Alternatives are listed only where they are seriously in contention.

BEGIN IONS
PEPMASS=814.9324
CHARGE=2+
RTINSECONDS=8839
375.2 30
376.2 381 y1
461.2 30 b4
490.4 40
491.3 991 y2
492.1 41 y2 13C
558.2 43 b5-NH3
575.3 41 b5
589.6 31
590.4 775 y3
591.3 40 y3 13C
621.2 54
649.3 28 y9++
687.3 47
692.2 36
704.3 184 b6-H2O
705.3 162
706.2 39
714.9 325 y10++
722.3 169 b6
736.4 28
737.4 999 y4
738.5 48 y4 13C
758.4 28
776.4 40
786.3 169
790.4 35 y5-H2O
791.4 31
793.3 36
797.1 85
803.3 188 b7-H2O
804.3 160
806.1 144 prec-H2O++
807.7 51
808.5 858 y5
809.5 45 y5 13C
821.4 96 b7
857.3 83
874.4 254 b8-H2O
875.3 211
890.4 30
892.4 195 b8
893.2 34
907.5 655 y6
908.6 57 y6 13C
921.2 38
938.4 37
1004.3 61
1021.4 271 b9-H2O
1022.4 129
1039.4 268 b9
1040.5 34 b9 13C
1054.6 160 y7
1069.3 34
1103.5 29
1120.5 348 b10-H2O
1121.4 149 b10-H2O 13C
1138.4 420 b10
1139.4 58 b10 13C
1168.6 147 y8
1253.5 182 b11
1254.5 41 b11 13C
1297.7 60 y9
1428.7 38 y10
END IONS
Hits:
1. TVMENFVAFVDK[+229.1629] (confidence 0.99)
Modifications: a TMT 6/10/11-plex tag on K12; Calculated mass: 1627.8483 Da; Precursor error: +1.2 ppm; Intensity explained: 83%; Bonds covered: 10 of 11; Protein's organism: Bos taurus; Measured neutral mass: 1627.850 Da; Order taken from the database: T1-V2

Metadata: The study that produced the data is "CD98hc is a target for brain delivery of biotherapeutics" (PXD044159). Organism of origin: Homo sapiens. For digestion, trypsin was used. Run on Orbitrap Fusion, fragmented with CID. Fragments were measured at unit resolution, so match them within 0.5 m/z.